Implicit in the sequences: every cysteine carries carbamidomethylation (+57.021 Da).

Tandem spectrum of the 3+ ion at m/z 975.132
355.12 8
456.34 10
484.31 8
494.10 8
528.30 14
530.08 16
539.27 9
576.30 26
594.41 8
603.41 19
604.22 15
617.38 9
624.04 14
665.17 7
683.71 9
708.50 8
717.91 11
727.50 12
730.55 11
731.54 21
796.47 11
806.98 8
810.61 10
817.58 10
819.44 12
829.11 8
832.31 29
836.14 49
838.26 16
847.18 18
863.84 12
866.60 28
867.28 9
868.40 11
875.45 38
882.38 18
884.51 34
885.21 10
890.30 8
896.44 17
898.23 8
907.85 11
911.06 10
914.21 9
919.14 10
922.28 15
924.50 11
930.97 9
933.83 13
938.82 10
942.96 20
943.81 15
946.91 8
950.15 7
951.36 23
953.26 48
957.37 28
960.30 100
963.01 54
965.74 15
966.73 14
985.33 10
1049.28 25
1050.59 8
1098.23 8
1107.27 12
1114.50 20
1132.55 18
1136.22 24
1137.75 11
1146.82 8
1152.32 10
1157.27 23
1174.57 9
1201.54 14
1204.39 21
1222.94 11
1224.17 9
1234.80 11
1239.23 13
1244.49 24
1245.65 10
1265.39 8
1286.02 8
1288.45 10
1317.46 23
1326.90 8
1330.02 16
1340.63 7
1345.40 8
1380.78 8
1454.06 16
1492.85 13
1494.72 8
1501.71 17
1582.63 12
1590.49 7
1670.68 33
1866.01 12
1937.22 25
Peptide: HVTVVPEQELPDGDFTTAPYPNPEDR, 90%
PTMs: none
Chemical formula: C129H191N33O45
Explained intensity: 19%
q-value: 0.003
Fragment annotation: y6 at 727.50; y7 at 890.30; y8^2 at 494.10; y16^2 at 896.44; y17^2 at 953.26; b10 at 1132.55; b15^2 at 832.31; b17 at 1866.01; b17^2 at 933.83; b10-H2O at 1114.50; b12-H2O at 1326.90; b17-H2O^2 at 924.50; b18-H2O^2 at 960.30

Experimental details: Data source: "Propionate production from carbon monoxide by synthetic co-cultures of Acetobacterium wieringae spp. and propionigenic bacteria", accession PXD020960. Species listed for the study: Acetobacterium wieringae and Anaerotignum neopropionicum DSM 3847. Cell pellets lysed in SDS buffer with sonication; 60 µg protein run shortly on SDS-PAGE, lane cut into four slices, reduced, alkylated, in-gel trypsin digested, C18 cleanup; nanoLC C18 reversed phase, LTQ-Orbitrap XL positive mode, data-dependent CID MS/MS, label-free quantitation. Sample details: strain: Acetobacterium wieringae strain JM + Anaerotignum neopropionicum DSM 3847; material: cell pellet; treatment: carbon monoxide with 20 mM acetate; medium: basal medium with 1 mM formate, 0.1 g/L yeast extract, 20 mM acetate, CO/N2/CO2 (50:30:20) headspace; time: day 4; extract: SDS lysate, in-gel trypsin digest; fraction: gel slice 2. The enzyme used for digestion was trypsin. Peptide fragmentation: CID. Fragments were measured at unit resolution, so match them within 0.5 m/z.